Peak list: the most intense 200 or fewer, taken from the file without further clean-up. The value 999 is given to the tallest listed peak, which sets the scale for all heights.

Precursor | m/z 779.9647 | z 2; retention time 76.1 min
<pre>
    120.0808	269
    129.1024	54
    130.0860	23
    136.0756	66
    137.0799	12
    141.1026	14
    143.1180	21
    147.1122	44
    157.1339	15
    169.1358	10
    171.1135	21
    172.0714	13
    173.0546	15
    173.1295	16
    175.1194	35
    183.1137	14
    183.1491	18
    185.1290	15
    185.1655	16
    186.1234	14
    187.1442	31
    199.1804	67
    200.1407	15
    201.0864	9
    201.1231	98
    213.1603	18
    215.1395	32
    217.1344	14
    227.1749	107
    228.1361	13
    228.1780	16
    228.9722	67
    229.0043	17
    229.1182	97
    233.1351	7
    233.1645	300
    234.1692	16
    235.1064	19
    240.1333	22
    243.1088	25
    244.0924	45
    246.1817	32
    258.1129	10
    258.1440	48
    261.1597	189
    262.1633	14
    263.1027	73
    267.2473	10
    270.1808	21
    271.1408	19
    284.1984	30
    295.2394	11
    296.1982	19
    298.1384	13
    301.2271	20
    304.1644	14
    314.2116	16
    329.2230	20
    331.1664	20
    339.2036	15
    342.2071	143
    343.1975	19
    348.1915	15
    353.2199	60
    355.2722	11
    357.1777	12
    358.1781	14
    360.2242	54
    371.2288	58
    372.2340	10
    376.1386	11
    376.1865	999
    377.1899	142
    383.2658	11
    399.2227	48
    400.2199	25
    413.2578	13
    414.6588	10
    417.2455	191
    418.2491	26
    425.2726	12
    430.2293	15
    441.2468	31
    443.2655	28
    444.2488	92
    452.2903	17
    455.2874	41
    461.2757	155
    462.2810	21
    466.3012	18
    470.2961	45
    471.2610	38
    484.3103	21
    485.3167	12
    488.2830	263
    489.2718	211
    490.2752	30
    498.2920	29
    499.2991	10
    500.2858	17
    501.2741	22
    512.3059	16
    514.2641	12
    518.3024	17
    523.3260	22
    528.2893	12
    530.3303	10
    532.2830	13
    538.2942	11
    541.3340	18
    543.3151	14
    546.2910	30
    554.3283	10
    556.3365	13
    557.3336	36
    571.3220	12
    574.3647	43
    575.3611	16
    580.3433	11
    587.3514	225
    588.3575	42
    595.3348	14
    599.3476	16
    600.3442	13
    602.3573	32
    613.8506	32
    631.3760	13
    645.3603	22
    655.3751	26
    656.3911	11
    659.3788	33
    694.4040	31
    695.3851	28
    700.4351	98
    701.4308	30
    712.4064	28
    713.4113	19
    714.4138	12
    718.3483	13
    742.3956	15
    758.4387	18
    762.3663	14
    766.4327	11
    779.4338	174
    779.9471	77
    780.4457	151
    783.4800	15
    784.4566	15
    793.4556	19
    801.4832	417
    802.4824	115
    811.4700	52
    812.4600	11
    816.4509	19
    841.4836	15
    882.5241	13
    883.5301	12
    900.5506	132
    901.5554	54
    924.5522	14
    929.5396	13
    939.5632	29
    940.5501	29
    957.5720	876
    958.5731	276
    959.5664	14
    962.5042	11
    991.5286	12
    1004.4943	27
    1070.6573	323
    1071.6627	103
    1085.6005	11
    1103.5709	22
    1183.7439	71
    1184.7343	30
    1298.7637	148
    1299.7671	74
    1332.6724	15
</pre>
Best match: LFDLLGVTIVAGNVK (99%)
PTMs: none
Elemental formula: C73H123N17O20
Calculated mass: 1557.9130 Da
Intensity explained: 75%
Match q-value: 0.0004
Precursor neutral mass: 1557.915 Da
Ions assigned:
y1: 147.11
y2: 246.18
y3: 360.22
y4: 417.25
y5: 488.28
y6: 587.35
y7: 700.44
y8: 801.48
y9: 900.55
y10: 957.57
y11: 1070.66
y12: 1183.74
y13: 1298.76
b2: 261.16
b3: 376.19
b4: 489.27
b5: 602.36
b6: 659.38
b7: 758.44
y1-H2O: 129.10
y1-NH3: 130.09
y3-NH3: 343.20
y4-NH3: 400.22
y7-NH3 2+: 342.21
y8-H2O: 783.48
y8-NH3: 784.46
y10-H2O: 939.56
y10-NH3: 940.55
b3-H2O: 358.18
b4-H2O: 471.26
b8-H2O: 841.48
a2: 233.16
a3: 348.19
a4: 461.28
int. LG-CO: 143.12
int. LG: 171.11
int. GN: 172.07
int. VT-CO: 173.13
int. VT-H2O: 183.11
int. IV-CO: 185.17
int. TI-CO: 187.14
int. LL-CO: 199.18
int. VT: 201.12
int. IV: 213.16
int. TI: 215.14
int. LL: 227.17
int. VAG: 228.14
int. DL: 229.12
int. FD-CO: 235.11
int. GVT-H2O: 240.13
int. AGN: 243.11
int. GVT: 258.14
int. FD: 263.10
int. LGV: 270.18
int. GNV: 271.14
int. LLG: 284.20
int. LGVT: 371.23
int. LLGV: 383.27
int. DLLG: 399.22
imm(F): 120.08
int. LL isotope: 228.18
a2 isotope: 234.17
b2 isotope: 262.16
int. LGVT isotope: 372.23
b3 isotope: 377.19
y4 isotope: 418.25
a4 isotope: 462.28
b4 isotope: 490.28
y6 isotope: 588.36
y8 isotope: 802.48
y9 isotope: 901.56
y10 isotope: 958.57
y11 isotope: 1071.66
y13 isotope: 1299.77

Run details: Experimental condition: organism: Metallosphaera javensis and Candidatus Micrarchaeota ARM-1; material: whole cells; treatment: co-culture with symbiont ARM-1. The digesting enzyme was trypsin. Peptides were fragmented with HCD and the spectra were recorded on Orbitrap Exploris 480.